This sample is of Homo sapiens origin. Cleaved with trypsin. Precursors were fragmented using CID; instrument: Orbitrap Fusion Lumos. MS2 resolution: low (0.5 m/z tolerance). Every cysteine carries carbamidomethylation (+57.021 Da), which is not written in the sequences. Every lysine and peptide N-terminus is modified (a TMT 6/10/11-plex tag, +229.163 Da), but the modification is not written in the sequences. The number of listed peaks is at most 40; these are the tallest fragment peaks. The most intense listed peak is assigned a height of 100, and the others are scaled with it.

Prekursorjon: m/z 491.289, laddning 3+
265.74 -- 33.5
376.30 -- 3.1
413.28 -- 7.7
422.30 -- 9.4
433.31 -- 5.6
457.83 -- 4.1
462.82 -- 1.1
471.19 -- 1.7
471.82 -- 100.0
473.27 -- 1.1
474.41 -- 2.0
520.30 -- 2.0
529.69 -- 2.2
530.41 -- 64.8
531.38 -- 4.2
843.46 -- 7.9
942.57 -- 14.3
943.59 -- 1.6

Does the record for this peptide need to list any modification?
None.

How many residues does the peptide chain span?
11 residues long.

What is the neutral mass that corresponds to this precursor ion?
In daltons, 1470.845, from (m/z − 1.00728) × 3.

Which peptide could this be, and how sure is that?
1. DPSAVSGVPGK [99%]

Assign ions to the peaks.
265.74 is y_3^2, 376.30 is y_1, 413.28 is b_7-H2O^2, 422.30 is b_7^2, 433.31 is y_2, 471.82 is b_8^2, 520.30 is b_9^2, 530.41 is y_3, 531.38 is y_3 iso1, 843.46 is b_7, 942.57 is b_8, 943.59 is y_8

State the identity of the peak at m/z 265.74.
m/z 265.74 is y_3^2: the last 3 residues (PGK), charge 2+.

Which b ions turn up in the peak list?
b7, b8 and b9.